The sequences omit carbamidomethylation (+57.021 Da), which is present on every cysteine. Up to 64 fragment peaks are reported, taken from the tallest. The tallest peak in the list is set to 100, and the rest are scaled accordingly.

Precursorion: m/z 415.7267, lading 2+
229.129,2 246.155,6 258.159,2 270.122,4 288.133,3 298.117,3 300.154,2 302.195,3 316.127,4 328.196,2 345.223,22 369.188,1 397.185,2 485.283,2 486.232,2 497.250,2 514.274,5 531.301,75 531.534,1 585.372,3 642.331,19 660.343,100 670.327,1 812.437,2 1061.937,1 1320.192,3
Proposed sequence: GLEWVAR (very likely, 90%) or GLEWIGR (long shot, 10%)
More than one sequence is compatible with the scan.
Modifications: none
Elemental formula: C38H59N11O10
Calculated mass: 829.4446 Da
Mass error: -7.0 ppm
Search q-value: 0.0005
Residues the ladder does not order: G1-L2, A6-R7
Fragment annotation (top candidate):
229.129	y2-NH3
246.155	y2
288.133	int EW-CO
298.117	int EW-H2O
300.154	b3
316.127	int EW
328.196	y3-NH3
345.223	y3
486.232	b4
514.274	y4-NH3
531.301	y4
642.331	y5-H2O
660.343	y5

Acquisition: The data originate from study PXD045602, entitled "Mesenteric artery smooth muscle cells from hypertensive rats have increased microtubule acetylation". The sample was prepared from Rattus norvegicus. Sample conditions: material: mesenteric artery; extract: anti-acetylated tubulin immunoprecipitation, trypsin and Glu-C digest. Digestion of the proteins employed trypsin. The instrument was timsTOF Pro. Multiply charged fragments may be listed at their singly charged m/z, since the data were charge-deconvoluted.